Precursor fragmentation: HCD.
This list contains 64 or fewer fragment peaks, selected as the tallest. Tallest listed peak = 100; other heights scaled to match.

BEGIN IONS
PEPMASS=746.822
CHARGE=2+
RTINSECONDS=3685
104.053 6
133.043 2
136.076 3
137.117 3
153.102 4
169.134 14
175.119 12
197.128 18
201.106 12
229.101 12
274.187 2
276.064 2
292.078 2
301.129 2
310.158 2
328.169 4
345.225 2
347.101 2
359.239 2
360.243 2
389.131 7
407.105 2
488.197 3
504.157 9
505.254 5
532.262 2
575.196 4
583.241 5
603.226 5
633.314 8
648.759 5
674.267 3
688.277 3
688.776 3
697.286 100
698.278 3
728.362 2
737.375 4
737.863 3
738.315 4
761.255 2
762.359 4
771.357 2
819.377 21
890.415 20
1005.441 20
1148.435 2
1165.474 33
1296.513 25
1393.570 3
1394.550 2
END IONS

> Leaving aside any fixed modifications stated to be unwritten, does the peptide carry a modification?
Yes. Present: carbamidomethylation on C4 and carbamidomethylation on C10.

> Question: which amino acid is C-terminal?
Arginine (R).

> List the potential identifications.
VPMC(cam)DAGEQC(cam)AVR
Probability: 0.99

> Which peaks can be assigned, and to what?
- imm(M), 104.053
- imm(C(cam)), 133.043
- a2, 169.134
- y1, 175.119
- b2, 197.128
- int. PM-28, 201.106
- int. PM, 229.101
- y2, 274.187
- int. C(cam)D, 276.064
- int. MC(cam), 292.078
- b3-18, 310.158
- b3, 328.169
- y3, 345.225
- int. C(cam)DA, 347.101
- int. PMC(cam), 389.131
- int. MC(cam)D, 407.105
- b4, 488.197
- int. PMC(cam)D, 504.157
- y4, 505.254
- int. PMC(cam)DA, 575.196
- y10^2, 583.241
- b5, 603.226
- y5, 633.314
- y11^2, 648.759
- b6, 674.267
- y12-18^2, 688.277
- y12-17^2, 688.776
- y12^2, 697.286
- p-17^2, 738.315
- y6, 762.359
- y7, 819.377
- y8, 890.415
- y9, 1005.441
- y10, 1165.474
- y11, 1296.513
- y12, 1393.570

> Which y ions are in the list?
y1, y2, y3, y4, y5, y6, y7, y8, y9, y10, y11 and y12.